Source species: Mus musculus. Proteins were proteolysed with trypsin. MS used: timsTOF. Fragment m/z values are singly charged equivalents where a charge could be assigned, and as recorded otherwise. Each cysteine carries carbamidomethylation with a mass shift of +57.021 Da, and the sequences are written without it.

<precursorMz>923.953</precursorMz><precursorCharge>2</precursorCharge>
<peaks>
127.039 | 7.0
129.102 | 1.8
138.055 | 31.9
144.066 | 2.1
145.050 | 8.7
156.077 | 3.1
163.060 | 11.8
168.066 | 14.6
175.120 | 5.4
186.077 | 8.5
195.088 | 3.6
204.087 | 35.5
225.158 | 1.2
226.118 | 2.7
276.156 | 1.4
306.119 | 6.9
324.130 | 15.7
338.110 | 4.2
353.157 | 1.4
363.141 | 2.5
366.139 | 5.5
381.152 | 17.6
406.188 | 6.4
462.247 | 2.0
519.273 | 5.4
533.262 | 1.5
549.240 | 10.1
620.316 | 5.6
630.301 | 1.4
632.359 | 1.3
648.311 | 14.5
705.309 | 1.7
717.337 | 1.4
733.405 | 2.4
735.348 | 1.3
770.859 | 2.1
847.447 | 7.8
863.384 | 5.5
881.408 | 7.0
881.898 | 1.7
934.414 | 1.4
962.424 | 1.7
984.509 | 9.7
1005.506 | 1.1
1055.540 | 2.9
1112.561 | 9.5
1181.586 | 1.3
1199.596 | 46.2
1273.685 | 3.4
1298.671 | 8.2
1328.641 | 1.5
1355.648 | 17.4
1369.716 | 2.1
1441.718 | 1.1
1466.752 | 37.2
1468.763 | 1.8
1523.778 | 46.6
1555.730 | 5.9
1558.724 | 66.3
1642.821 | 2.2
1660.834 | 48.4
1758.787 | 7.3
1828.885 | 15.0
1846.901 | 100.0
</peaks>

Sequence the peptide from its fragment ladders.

In neutral form, the 2+ precursor at m/z 923.953 has a mass of 1845.891 Da.

From a start of water plus a proton (19.018), the y ions read from the C-terminal end:
y1 175.120: +156.102 = R
y3 406.188: +231.068 = tentatively A + C(+57.02), order unknown
y4 519.273: +113.085 = L/I
y5 632.359: +113.086 = L/I
y6 733.405: +101.046 = T
y7 847.447: +114.042 = N
y8 984.509: +137.062 = H
y9 1055.540: +71.031 = A
y10 1112.561: +57.021 = G
y11 1199.596: +87.035 = S
y12 1298.671: +99.075 = V
y13 1369.716: +71.045 = A
y14 1466.752: +97.036 = P
y15 1523.778: +57.026 = G
y16 1660.834: +137.056 = H
Remaining mass between the last y ion and MH+: 186.06 = tentatively W, or A + D, or E + G, order unknown

Series: b; read from: N-terminus; start: a proton (1.007):
b(n) 324.130: +323.123 = tentatively H + W, order unknown
b(n) 381.152: +57.022 = G
b(n) 549.240: +168.088 = tentatively A + P, order unknown
b(n) 648.311: +99.071 = V
b(n) 735.348: +87.037 = S
b(n) 1328.641: +593.293 = a gap that this step does not resolve
b(n) 1441.718: +113.077 = L/I
Going from the last b ion to the whole peptide (MH+ minus water): 387.17 = a gap that this step does not resolve

So far the sequence reads [gap 186.06]HGPAVSGAHNTLL[gap 231.068]R, with masses in place of the unread parts. Leu and Ile weigh the same, so both are written L.

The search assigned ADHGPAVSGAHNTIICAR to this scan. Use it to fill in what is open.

186.06 Da is AD, whose residues add up to 186.064.
231.068 Da is C[+57.0215]A, whose residues add up to 231.068.
Whole peptide: calculated 1845.890 Da, measured 1845.891.

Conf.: high, 99%
Peak annotations:
175.12 y1
195.09 HG internal
226.12 GPA internal
306.12 b3-18
324.13 b3
353.16 a4
363.14 b4-18
381.15 b4
406.19 y3
519.27 y4
549.24 b6
620.32 a7
630.30 b7-18
632.36 y5
648.31 b7
717.34 b8-18
733.41 y6
735.35 b8
847.45 y7
984.51 y8
1055.54 y9
1112.56 y10
1181.59 y11-18
1199.60 y11
1298.67 y12
1328.64 b14
1369.72 y13
1441.72 b15
1466.75 y14
1523.78 y15
1642.82 y16-18
1660.83 y16
1846.90 p